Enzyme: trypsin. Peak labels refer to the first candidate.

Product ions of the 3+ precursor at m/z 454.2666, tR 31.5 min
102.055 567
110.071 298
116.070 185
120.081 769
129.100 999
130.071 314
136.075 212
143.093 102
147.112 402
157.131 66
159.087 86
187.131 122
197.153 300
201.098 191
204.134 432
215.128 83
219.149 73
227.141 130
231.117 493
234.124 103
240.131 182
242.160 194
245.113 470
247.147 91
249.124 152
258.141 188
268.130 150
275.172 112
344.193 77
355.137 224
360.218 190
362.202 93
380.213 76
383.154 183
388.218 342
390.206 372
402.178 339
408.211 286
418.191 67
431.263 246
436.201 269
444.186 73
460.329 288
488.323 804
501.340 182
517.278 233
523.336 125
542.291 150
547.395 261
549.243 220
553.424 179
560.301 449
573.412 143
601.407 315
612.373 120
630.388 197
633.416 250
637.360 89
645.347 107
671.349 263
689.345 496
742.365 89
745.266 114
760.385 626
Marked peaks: imm(E) (102.055); imm(F) (120.081); y1 (147.112); y2 (204.134); y4 (431.263); a4 (460.329); b4 (488.323); y5-H2O (542.291); y5 (560.301); a5 (573.412); b5 (601.407); y6 (689.345); y7-H2O (742.365); y7 (760.385)
Best candidate: KIFVLAEENLGK (0.99)
Molecular formula: C63H105N15O18; Precursor neutral mass: 1359.778 Da; Order not shown by the fragments: K1-V4, N9-L10